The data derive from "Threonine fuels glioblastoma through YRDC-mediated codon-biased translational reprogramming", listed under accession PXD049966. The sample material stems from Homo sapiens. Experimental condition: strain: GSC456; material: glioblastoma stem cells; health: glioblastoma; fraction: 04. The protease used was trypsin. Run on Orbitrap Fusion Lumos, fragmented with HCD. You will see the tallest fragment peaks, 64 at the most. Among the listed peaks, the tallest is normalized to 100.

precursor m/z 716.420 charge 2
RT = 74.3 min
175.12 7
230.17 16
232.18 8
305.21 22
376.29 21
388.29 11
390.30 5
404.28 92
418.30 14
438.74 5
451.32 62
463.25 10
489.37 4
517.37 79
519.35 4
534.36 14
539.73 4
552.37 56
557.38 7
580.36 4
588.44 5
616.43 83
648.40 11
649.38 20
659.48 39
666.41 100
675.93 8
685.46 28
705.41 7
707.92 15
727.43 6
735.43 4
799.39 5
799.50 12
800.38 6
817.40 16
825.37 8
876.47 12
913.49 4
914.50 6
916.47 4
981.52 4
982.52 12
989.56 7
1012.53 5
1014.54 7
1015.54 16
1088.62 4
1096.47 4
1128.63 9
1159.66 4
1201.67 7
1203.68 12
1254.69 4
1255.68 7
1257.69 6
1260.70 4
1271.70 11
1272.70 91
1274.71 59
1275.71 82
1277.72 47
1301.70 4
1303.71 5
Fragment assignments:
451.32,y1 +K(tmtpro)
580.36,y2 +E
727.43,y3 +F
913.49,y5 +GE
1014.54,y6 +T
418.30,b1 +(tmtpro)-L
519.35,b2 +T
705.41,b4 +GE
981.52,b6 +FE
390.30,a1
305.21,intact tag
Rank 1: (tmtpro)-LTGEFEK(tmtpro)
ID confidence: tentative
Precursor neutral mass: 1430.825 Da